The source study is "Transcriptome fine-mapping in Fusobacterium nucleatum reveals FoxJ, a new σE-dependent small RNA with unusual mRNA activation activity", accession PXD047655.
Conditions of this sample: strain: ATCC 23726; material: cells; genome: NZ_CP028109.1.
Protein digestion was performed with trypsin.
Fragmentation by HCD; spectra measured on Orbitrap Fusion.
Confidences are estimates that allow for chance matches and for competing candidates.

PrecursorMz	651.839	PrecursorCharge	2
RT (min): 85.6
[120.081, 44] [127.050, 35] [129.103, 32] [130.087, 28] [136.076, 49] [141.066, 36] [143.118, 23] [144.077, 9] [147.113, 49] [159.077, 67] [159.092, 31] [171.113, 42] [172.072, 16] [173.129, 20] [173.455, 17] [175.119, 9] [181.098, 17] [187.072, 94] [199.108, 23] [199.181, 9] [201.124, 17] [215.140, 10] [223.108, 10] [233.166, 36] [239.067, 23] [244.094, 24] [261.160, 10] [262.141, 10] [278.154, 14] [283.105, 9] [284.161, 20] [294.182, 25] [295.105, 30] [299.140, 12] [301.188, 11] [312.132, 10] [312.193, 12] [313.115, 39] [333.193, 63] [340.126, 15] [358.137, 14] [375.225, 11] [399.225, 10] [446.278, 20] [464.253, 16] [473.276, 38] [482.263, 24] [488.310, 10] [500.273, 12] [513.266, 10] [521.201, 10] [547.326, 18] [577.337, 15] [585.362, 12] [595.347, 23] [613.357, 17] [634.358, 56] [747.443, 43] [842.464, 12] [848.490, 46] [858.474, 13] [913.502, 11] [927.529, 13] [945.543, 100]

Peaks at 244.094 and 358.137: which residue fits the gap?
Delta = 114.043; match: asparagine (N) (residue mass 114.043).

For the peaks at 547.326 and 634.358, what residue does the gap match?
Measured gap 87.032 versus residue mass 87.032: a match to serine (S).

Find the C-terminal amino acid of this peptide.
Lysine, written K.

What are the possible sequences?
GEGNPTLSTLWK, probability 0.99

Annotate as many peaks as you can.
945.543,y8
187.072,b2
159.077,a2
333.193,y2
634.358,y5
147.113,y1
848.490,y7
747.443,y6
171.113,internal PT-28
473.276,y8(2+)
129.103,y1-18
159.092,immonium W
130.087,y1-17
294.182,internal PTL-18
244.094,b3
199.108,internal PT
446.278,y3
173.129,internal LS-28
547.326,y4
201.124,internal LS
181.098,internal PT-18
613.357,internal PTLSTL
172.072,internal GN
340.126,b4-18
358.137,b4
927.529,y8-18
312.193,internal PTL
500.273,internal PTLST
399.225,internal PTLS
215.140,internal TL
144.077,internal GN-28

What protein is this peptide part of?
DNA-binding helix-turn-helix protein (HMPREF0397_0580, D5RBJ5), residues 70 to 81.

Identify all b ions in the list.
b2, b3 and b4.

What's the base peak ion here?
The ion observed at m/z 945.543 is y8. It represents the last 8 residues (PTLSTLWK), charge 1+.